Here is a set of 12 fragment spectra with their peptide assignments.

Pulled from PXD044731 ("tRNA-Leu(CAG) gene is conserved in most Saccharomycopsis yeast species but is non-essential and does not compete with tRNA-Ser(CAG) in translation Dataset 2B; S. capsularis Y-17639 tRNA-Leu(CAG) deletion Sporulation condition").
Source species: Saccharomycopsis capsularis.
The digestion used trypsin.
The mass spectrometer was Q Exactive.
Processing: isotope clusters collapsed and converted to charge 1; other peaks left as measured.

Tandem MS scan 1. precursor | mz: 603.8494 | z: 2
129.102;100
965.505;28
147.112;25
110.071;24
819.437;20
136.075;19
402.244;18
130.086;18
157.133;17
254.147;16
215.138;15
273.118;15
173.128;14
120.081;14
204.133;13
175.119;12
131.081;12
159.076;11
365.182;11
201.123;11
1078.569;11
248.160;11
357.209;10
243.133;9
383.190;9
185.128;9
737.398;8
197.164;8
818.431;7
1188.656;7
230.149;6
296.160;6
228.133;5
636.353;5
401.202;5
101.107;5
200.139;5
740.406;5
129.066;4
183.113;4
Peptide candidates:
1. KLDLTTSSLTK (very strong, 99%)
Fragment assignments:
147.11 → y1+
248.16 → y2+
636.35 → y6+
737.40 → y7+
965.51 → y9+
357.21 → b3+
129.10 → y1-H2O+
130.09 → y1-NH3+
230.15 → y2-H2O+
101.11 → a1+

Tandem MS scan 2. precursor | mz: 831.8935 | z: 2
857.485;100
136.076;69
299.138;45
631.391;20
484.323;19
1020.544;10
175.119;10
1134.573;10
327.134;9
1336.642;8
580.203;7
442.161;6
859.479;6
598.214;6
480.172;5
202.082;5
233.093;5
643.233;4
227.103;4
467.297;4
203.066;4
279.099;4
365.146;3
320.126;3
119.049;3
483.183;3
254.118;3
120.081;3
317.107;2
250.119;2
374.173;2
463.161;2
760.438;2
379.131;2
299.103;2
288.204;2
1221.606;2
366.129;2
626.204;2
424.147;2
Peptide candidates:
1. YYESNYPDFPVLR (strong, 90%)
Fragment assignments:
175.12 → y1+
288.20 → y2+
484.32 → y4+
631.39 → y5+
1336.64 → y11+
327.13 → b2+
467.30 → y4-NH3+
299.14 → a2+
202.08 → internal-SN
365.15 → internal-SNY
120.08 → imm(F)
136.08 → imm(Y)

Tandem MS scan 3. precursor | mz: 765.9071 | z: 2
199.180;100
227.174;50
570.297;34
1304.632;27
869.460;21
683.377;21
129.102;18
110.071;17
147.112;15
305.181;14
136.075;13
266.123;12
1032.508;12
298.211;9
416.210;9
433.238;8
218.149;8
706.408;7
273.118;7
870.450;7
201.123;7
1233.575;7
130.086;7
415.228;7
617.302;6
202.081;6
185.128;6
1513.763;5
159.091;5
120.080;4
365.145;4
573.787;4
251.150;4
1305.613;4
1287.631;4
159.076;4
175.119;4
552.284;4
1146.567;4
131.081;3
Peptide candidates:
1. LIASNYWLHQSAK (very strong, 99%)
Fragment assignments:
147.11 → y1+
218.15 → y2+
305.18 → y3+
433.24 → y4+
570.30 → y5+
683.38 → y6+
869.46 → y7+
1146.57 → y9+
573.79 → y9++
617.30 → y10++
1304.63 → y11+
227.17 → b2+
298.21 → b3+
129.10 → y1-H2O+
130.09 → y1-NH3+
201.12 → y2-NH3+
415.23 → y4-H2O+
416.21 → y4-NH3+
552.28 → y5-H2O+
199.18 → a2+
131.08 → internal-AS-CO
159.08 → internal-AS
185.13 → internal-IA
202.08 → internal-SN
251.15 → internal-LH
266.12 → internal-HQ
273.12 → internal-ASN
365.15 → internal-SNY
110.07 → imm(H)
136.08 → imm(Y)
159.09 → imm(W)

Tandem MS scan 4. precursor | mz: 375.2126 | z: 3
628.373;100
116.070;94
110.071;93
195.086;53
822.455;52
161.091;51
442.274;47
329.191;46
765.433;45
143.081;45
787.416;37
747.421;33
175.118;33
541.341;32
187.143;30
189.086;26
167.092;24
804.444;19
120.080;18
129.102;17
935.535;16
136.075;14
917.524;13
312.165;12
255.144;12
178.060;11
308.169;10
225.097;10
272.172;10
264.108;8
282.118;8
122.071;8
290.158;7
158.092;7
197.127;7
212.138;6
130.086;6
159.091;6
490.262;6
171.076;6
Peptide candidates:
1. STIGHSVLGPR (very strong, 99%)
Fragment assignments:
175.12 → y1+
272.17 → y2+
329.19 → y3+
442.27 → y4+
541.34 → y5+
628.37 → y6+
765.43 → y7+
822.46 → y8+
935.54 → y9+
189.09 → b2+
158.09 → y1-NH3+
255.14 → y2-NH3+
312.17 → y3-NH3+
747.42 → y7-H2O+
804.44 → y8-H2O+
917.52 → y9-H2O+
171.08 → b2-H2O+
161.09 → a2+
167.09 → internal-GH-CO
195.09 → internal-GH
225.10 → internal-HS
264.11 → internal-GHS-H2O
282.12 → internal-GHS
308.17 → internal-IGH
110.07 → imm(H)

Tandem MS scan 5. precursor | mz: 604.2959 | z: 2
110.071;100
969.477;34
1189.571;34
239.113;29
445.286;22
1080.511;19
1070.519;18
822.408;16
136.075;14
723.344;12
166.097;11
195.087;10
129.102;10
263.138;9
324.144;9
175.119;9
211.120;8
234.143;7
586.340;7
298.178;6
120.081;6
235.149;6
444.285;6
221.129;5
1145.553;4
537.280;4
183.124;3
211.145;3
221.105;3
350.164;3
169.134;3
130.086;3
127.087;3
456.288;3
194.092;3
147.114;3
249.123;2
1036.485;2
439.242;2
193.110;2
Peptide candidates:
1. HTFVGENFTR (very strong, 99%)
Fragment assignments:
175.12 → y1+
537.28 → y4+
723.34 → y6+
822.41 → y7+
969.48 → y8+
1070.52 → y9+
239.11 → b2+
221.11 → b2-H2O+
211.12 → a2+
221.13 → internal-TF-CO
249.12 → internal-TF
110.07 → imm(H)
120.08 → imm(F)

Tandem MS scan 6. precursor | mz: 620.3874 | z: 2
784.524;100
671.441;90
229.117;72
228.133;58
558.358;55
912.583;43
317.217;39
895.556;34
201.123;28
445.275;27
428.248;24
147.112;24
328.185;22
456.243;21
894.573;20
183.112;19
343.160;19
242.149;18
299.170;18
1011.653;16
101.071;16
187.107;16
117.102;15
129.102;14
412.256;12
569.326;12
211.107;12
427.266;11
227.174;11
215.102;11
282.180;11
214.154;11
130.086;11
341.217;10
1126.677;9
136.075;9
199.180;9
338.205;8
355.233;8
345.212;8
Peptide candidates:
1. LDVQIILQGLK (very strong, 99%)
Fragment assignments:
147.11 → y1+
317.22 → y3+
445.28 → y4+
558.36 → y5+
671.44 → y6+
784.52 → y7+
912.58 → y8+
1011.65 → y9+
1126.68 → y10+
229.12 → b2+
328.19 → b3+
456.24 → b4+
569.33 → b5+
129.10 → y1-H2O+
130.09 → y1-NH3+
427.27 → y4-H2O+
428.25 → y4-NH3+
895.56 → y8-NH3+
211.11 → b2-H2O+
201.12 → a2+
187.11 → internal-DV-CO
199.18 → internal-II-CO
214.15 → internal-QI-CO
215.10 → internal-DV
227.17 → internal-II
228.13 → internal-VQ
242.15 → internal-QI
299.17 → internal-LQG
341.22 → internal-VQI
343.16 → internal-DVQ
355.23 → internal-QII
412.26 → internal-ILQG
101.07 → imm(Q)

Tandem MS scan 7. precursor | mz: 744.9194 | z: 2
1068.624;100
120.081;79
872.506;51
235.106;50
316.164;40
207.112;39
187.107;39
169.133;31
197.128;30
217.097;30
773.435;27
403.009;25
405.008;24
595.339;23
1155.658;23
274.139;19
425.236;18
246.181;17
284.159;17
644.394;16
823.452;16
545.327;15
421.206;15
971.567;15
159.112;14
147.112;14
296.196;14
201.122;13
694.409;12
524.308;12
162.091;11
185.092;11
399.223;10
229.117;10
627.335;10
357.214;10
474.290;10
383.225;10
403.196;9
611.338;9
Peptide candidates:
1. FSVSPVVEVAVEVK (very strong, 99%)
Fragment assignments:
147.11 → y1+
246.18 → y2+
474.29 → y4+
545.33 → y5+
644.39 → y6+
773.44 → y7+
872.51 → y8+
971.57 → y9+
1068.62 → y10+
1155.66 → y11+
235.11 → b2+
421.21 → b4+
357.21 → y3-H2O+
217.10 → b2-H2O+
316.16 → b3-H2O+
403.20 → b4-H2O+
207.11 → a2+
159.11 → internal-SV-CO
169.13 → internal-PV-CO
185.09 → internal-SP
187.11 → internal-SV
197.13 → internal-PV
201.12 → internal-VE-CO
229.12 → internal-VE
274.14 → internal-SVS
284.16 → internal-VSP
296.20 → internal-PVV
383.23 → internal-VSPV
399.22 → internal-VEVA
425.24 → internal-PVVE
524.31 → internal-PVVEV
595.34 → internal-PVVEVA
120.08 → imm(F)

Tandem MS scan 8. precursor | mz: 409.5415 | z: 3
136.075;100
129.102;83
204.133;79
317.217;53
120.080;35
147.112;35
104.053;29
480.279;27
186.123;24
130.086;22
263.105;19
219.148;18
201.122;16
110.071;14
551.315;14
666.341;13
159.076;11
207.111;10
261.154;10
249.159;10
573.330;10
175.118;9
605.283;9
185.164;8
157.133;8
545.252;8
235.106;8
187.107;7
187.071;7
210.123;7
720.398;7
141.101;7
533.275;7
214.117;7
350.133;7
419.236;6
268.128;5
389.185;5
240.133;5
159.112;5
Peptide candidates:
1. MKETADAYLGK (very strong, 99%)
Fragment assignments:
147.11 → y1+
204.13 → y2+
317.22 → y3+
159.11 → y3++
480.28 → y4+
551.32 → y5+
666.34 → y6+
389.19 → b3+
129.10 → y1-H2O+
130.09 → y1-NH3+
186.12 → y2-H2O+
187.11 → y2-NH3+
159.08 → internal-AD-CO
187.07 → internal-AD
207.11 → internal-AY-CO
235.11 → internal-AY
350.13 → internal-DAY
104.05 → imm(M)
136.08 → imm(Y)

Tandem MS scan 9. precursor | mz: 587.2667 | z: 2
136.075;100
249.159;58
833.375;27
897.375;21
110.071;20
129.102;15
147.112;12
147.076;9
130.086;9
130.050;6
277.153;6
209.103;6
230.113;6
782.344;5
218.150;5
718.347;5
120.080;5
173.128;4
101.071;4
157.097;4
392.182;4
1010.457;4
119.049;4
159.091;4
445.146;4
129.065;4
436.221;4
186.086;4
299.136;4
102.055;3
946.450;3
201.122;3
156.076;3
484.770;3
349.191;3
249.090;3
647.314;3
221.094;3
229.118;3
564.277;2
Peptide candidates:
1. YLDAM[Oxidation]QSMAK (very strong, 99%)
Fragment assignments:
147.11 → y1+
218.15 → y2+
349.19 → y3+
436.22 → y4+
564.28 → y5+
782.34 → y7+
897.38 → y8+
1010.46 → y9+
277.15 → b2+
392.18 → b3+
129.10 → y1-H2O+
130.09 → y1-NH3+
201.12 → y2-NH3+
647.31 → y6-CH4SO+
718.35 → y7-CH4SO+
833.38 → y8-CH4SO+
249.16 → a2+
229.12 → internal-LD
101.07 → imm(Q)
136.08 → imm(Y)

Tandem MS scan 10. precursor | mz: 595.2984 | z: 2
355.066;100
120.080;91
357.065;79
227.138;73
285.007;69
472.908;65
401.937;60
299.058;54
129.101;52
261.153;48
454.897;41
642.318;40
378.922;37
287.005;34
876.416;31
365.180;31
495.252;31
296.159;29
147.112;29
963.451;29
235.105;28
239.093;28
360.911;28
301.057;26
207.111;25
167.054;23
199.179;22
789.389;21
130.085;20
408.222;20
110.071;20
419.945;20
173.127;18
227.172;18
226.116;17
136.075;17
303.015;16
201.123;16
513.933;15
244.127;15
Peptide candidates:
1. [Acetyl]-ALSSFFSFNK (very strong, 99%)
Fragment assignments:
147.11 → y1+
261.15 → y2+
408.22 → y3+
495.25 → y4+
642.32 → y5+
789.39 → y6+
876.42 → y7+
963.45 → y8+
227.14 → b2+
129.10 → y1-H2O+
130.09 → y1-NH3+
244.13 → y2-NH3+
296.16 → b3-H2O+
120.08 → imm(F)

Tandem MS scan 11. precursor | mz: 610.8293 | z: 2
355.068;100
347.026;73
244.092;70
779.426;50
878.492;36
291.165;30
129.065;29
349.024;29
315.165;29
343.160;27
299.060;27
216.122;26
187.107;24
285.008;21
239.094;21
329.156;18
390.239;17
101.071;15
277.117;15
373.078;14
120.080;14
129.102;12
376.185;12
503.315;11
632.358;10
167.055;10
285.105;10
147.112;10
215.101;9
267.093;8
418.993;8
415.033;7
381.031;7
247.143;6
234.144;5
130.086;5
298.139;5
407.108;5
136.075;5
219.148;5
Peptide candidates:
1. GADVVFEIVGSK (very strong, 99%)
Fragment assignments:
147.11 → y1+
234.14 → y2+
291.17 → y3+
503.32 → y5+
632.36 → y6+
779.43 → y7+
878.49 → y8+
129.07 → b2+
244.09 → b3+
343.16 → b4+
129.10 → y1-H2O+
130.09 → y1-NH3+
101.07 → a2+
315.17 → a4+
376.19 → internal-VFE
120.08 → imm(F)

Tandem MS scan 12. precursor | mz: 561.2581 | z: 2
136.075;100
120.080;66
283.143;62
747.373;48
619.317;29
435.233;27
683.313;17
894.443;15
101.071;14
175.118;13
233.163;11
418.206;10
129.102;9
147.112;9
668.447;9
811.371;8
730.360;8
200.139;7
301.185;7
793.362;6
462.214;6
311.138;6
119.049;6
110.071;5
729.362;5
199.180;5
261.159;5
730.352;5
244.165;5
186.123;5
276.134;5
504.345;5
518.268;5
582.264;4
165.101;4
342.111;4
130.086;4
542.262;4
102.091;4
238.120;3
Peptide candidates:
1. YFQTM[Oxidation]PYR (very strong, 99%)
Fragment assignments:
175.12 → y1+
435.23 → y3+
582.26 → y4+
683.31 → y5+
811.37 → y6+
311.14 → b2+
418.21 → y3-NH3+
518.27 → y4-CH4SO+
619.32 → y5-CH4SO+
747.37 → y6-CH4SO+
793.36 → y6-H2O+
894.44 → y7-CH4SO+
283.14 → a2+
276.13 → internal-FQ
101.07 → imm(Q)
120.08 → imm(F)
136.08 → imm(Y)